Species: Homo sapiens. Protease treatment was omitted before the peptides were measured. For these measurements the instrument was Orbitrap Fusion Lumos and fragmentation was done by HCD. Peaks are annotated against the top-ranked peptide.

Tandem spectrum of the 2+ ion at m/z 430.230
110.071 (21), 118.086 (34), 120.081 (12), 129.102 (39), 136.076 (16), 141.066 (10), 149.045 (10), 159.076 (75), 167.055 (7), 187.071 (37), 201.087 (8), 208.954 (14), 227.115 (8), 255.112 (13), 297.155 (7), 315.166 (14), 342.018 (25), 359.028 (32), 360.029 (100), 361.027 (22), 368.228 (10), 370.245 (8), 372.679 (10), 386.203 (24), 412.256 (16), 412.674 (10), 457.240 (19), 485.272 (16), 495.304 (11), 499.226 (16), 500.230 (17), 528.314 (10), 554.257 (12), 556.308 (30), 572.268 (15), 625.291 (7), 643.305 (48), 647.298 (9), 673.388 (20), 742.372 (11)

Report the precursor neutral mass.
The expression (m/z − 1.00728) × 2 evaluates to 858.445 Da.

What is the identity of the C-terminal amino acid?
V = valine.

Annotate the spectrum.
  118.086 y1
  673.388 y7
  187.071 b2
  572.268 b6
  643.305 b7
  742.372 b8
  554.257 b6-H2O
  625.291 b7-H2O
  159.076 a2
  315.166 int. ADK
  370.245 int. KAAV
  386.203 int. AADK

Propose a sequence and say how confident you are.
DAADKAAVV (99%)

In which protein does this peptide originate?
Heterogeneous nuclear ribonucleoprotein A0 (HNRNPA0, Q13151), residues 150 to 158.

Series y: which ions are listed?
y1 and y7.

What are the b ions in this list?
b2, b6, b7 and b8.

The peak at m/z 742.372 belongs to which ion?
The m/z 742.372 peak is b8, meaning the first 8 residues (DAADKAAV), charge 1+.